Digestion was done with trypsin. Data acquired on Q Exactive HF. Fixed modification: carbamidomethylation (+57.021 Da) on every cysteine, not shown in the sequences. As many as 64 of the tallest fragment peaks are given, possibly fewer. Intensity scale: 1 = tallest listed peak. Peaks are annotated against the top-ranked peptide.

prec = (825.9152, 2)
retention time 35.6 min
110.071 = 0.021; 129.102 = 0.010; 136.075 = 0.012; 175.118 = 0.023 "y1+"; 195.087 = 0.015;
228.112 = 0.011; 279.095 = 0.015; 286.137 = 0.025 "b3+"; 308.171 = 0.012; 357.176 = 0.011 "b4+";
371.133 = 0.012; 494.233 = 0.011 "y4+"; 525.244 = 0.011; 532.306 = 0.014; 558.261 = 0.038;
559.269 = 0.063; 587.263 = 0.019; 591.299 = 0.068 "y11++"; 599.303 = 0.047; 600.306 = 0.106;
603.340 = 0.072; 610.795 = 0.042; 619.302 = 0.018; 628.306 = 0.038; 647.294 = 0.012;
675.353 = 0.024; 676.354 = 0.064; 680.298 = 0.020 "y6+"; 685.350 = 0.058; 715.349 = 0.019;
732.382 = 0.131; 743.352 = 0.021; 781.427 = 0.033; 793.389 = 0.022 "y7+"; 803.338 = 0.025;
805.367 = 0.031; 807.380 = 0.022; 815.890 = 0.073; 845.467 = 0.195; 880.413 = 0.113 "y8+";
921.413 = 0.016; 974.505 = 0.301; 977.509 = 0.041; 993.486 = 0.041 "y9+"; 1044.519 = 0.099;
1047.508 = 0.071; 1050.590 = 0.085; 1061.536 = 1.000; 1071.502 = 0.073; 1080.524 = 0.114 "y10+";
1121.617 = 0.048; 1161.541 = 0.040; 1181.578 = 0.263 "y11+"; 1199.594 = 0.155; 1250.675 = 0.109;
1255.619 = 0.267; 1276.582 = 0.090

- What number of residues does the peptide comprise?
  16 residues.

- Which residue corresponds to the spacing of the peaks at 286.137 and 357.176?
  For a gap of 71.039, the match is alanine (A), with residue mass 71.037.

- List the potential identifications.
  VEGAITSISLGEMTSR 99%